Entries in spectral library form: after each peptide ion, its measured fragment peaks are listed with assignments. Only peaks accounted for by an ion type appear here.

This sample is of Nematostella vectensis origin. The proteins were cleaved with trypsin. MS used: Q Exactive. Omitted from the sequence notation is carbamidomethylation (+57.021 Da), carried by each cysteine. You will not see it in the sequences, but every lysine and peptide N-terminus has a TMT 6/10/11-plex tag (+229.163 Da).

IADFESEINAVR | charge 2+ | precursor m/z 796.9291
1418.722 -> 4 b(11);
1319.661 -> 7 b(10);
1250.597 -> 47 y(11);
1248.625 -> 10 b(9);
1233.567 -> 4 y(11)-NH3;
1179.568 -> 15 y(10);
1134.587 -> 11 b(8);
1116.569 -> 3 b(8)-H2O;
1064.532 -> 61 y(9);
1021.498 -> 34 b(7);
1003.484 -> 5 b(7)-H2O;
993.501 -> 7 a(7);
917.466 -> 5 y(8);
892.454 -> 11 b(6);
874.450 -> 8 b(6)-H2O;
805.427 -> 20 b(5);
788.420 -> 22 y(7);
787.917 -> 9 precursor-H2O^2;
676.383 -> 8 b(4);
572.349 -> 15 y(5);
529.316 -> 43 b(3);
459.266 -> 4 y(4);
442.242 -> 5 y(4)-NH3;
414.291 -> 9 b(2);
345.223 -> 6 y(3);
343.253 -> 34 b(1);
315.258 -> 29 a(1);
274.187 -> 8 y(2);
257.160 -> 9 y(2)-NH3;
230.169 -> 100 cleaved tag;
228.134 -> 4 internal-IN;
217.081 -> 5 internal-ES;
199.070 -> 5 internal-ES-H2O;
186.087 -> 4 internal-NA;
175.118 -> 58 y(1);
158.092 -> 10 y(1)-NH3;
120.080 -> 14 Imm-F;
112.087 -> 6 Imm-R-NH3;
102.055 -> 21 Imm-E
Certainty: firm